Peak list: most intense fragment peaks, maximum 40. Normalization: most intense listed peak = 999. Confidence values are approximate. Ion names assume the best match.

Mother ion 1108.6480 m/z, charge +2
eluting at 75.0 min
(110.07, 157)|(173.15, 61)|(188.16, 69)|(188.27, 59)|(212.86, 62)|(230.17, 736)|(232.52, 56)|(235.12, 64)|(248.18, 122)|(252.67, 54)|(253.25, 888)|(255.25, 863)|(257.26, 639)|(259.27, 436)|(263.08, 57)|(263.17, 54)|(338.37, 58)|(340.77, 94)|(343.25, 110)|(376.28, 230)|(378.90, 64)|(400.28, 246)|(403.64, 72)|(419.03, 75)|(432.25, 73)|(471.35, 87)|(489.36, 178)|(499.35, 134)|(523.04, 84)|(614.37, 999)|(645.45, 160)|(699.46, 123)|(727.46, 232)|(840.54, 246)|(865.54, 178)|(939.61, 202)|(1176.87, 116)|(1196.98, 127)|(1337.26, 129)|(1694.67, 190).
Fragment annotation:
  376.28 y1 +K[TMT6plex]
  489.36 y2 +I
  645.45 y4 +GV
  865.54 y6 +GY
  343.25 b1 +[TMT6plex]-L
  400.28 b2 +G
  499.35 b3 +V
  614.37 b4 +D
  727.46 b5 +I
  840.54 b6 +L
  939.61 b7 +V
  471.35 a3
  699.46 a5
  110.07 imm. H
  230.17 intact tag
Putative peptide: [TMT6plex]-LGVDILVMGSHGYGVIK[TMT6plex] 0.99
Modifications: a TMT 6/10/11-plex tag on the N-terminus and a TMT 6/10/11-plex tag on K17
Elemental formula: C96[13C]8H172N22[15N]2O26S
Error: +0.5 ppm
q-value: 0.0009
Order not fixed by the main ion series: M8-H11, G12-Y13, G14-V15

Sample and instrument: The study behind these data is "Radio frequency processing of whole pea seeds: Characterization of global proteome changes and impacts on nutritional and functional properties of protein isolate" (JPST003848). The sample was obtained from Lathyrus oleraceus subsp. oleraceus. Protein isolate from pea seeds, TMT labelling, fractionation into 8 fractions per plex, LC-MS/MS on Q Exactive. The sample: material: seed protein isolate. The proteins underwent trypsin digestion. The mass spectrometer used for acquisition was Q Exactive.